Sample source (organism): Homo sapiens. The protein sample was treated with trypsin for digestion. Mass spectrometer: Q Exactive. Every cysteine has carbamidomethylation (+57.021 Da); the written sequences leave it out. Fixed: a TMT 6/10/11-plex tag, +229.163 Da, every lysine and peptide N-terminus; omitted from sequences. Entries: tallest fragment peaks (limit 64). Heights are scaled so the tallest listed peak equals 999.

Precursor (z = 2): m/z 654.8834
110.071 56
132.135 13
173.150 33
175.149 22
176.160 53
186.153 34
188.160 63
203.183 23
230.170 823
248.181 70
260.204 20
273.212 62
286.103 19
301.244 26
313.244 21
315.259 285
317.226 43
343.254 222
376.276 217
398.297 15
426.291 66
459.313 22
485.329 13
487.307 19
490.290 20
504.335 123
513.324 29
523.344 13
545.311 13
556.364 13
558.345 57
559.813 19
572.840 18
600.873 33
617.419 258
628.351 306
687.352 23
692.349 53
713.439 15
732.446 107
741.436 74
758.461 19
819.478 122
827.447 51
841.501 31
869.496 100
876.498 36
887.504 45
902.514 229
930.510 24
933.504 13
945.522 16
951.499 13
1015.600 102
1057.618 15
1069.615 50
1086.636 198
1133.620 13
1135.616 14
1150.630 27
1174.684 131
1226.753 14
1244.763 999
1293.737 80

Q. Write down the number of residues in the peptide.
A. A total of 7 residues.

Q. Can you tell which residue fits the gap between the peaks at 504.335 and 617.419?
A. The spacing of 113.084 matches leucine or isoleucine (L/I), whose residue mass is 113.084.

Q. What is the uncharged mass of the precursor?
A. 1307.752 Da, where the mass equals 2 times (m/z − 1.00728).

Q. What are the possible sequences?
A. LM(+15.99)SDLQK (firm, 99%)

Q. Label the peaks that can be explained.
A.
ion	m/z
y1	376.276
y2	504.335
y3	617.419
y4	732.446
y5	819.478
b1	343.254
b2	490.290
b4	692.349
y2-NH3	487.307
y6-CH4SO	902.514
b2-CH4SO	426.291
b3-CH4SO	513.324
b4-CH4SO	628.351
b5-CH4SO	741.436
b6-CH4SO	869.496
a1	315.259
cleaved tag	230.170

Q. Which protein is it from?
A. Pumilio homolog 3 (PUM3, Q15397), residues 158 to 164.

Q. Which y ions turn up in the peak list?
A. y1, y2, y3, y4 and y5.

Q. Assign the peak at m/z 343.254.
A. The ion observed at m/z 343.254 is b1. It represents the first residue (L), charge 1+.